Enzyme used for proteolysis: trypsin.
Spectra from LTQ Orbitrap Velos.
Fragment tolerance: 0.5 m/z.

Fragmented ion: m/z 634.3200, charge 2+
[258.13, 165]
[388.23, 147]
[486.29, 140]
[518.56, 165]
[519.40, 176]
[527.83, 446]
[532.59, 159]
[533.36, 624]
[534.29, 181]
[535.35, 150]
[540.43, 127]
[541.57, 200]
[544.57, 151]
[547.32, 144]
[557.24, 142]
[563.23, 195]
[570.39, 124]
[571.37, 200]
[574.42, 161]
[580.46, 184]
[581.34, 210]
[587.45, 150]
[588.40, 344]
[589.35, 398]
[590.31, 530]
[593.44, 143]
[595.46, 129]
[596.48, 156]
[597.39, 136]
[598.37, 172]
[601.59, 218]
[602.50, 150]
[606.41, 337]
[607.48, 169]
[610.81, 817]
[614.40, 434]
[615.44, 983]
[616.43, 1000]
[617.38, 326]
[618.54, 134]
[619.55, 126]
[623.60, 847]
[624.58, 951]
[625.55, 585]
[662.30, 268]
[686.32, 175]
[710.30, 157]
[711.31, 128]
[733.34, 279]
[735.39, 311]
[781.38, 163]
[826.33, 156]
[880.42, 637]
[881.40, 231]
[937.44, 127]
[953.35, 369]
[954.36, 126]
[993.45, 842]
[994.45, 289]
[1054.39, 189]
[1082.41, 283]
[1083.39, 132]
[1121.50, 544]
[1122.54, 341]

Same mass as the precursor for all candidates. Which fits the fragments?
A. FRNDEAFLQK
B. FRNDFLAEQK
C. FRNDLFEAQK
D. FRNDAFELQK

FRNDEAFLQK, listed as A. A count of matched b and y ions gives 10 for A, 5 for B, 4 for C and 6 for D.

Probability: 99%
Assigned peaks: 258.13 y(2)-NH3, 388.23 y(3), 533.36 b(4), 534.29 b(4) iso1, 535.35 y(4), 606.41 y(5), 607.48 y(5) iso1, 662.30 b(5), 733.34 b(6), 735.39 y(6), 880.42 b(7), 881.40 b(7) iso1, 993.45 b(8), 994.45 b(8) iso1, 1121.50 b(9), 1122.54 b(9) iso1